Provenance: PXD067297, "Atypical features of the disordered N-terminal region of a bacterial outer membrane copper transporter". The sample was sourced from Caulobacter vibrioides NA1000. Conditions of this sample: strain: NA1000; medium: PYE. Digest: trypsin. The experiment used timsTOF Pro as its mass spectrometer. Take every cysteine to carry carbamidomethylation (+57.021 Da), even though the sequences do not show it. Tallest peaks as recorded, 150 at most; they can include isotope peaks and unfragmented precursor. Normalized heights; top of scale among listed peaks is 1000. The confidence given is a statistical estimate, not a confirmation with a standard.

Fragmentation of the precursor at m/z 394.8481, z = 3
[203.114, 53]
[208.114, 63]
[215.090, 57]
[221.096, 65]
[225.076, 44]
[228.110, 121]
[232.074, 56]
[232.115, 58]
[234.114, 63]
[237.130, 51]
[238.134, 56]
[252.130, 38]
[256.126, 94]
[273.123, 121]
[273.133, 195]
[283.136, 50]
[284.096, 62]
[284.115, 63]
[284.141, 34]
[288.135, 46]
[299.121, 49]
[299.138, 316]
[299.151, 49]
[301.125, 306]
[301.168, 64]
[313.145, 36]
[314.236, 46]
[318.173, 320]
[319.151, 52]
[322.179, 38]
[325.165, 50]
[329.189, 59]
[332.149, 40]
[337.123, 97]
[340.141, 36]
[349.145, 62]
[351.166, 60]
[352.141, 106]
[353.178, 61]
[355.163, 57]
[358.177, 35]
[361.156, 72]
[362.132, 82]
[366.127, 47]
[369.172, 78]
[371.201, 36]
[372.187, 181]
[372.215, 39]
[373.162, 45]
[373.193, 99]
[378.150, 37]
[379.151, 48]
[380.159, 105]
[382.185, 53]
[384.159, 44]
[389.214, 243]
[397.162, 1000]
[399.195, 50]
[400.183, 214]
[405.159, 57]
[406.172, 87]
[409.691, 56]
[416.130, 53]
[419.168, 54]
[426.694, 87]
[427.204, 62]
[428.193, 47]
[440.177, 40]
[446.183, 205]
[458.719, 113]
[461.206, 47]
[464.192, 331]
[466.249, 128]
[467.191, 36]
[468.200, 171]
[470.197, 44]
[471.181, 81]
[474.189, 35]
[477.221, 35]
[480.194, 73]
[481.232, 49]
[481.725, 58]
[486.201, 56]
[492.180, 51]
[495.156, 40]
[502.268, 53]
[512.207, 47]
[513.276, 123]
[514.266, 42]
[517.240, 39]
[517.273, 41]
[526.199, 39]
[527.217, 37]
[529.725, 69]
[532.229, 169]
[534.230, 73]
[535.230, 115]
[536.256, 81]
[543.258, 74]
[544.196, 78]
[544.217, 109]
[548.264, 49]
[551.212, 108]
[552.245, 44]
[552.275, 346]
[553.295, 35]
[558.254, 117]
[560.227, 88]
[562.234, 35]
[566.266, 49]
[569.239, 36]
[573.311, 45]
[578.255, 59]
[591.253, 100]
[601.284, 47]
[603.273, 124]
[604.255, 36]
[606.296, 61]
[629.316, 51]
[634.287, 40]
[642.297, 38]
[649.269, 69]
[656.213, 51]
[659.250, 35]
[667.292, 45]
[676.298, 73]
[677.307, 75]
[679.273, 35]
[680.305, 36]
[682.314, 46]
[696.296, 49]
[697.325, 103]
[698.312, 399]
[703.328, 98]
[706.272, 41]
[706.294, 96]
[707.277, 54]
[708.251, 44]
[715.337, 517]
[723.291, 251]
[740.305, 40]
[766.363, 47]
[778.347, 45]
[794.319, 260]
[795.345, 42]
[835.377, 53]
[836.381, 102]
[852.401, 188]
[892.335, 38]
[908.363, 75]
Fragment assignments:
y3 318.173
y4 389.214
y5 552.275
y6 715.337
y6^2 358.177
y7 852.401
y7^2 426.694
b2 232.074
b4 468.200
b6 794.319
y4-18 371.201
y4-17 372.187
y6-17 698.312
y7-17 835.377
internal-CVH 397.162
internal-YANG 406.172
internal-HYY 464.192
internal-HYYA 535.230
internal-CVHY 560.227
y4-17 13C 373.193
Proposed peptide: ACVHYYANGK 99%
Modifications: only the fixed ones | Chemical formula: C52H75N15O15S | Calculated mass: 1181.5288 Da | Precursor error: -5.3 ppm | Matched intensity: 34% | Bonds covered: 6 of 9 | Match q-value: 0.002 | Source protein: Pyruvate, phosphate dikinase (CCNA_01538, A0A0H3C7L8) | Protein positions: 57-66 | Measured neutral mass: 1181.522 Da | Peptide ends: one end was not made by the enzyme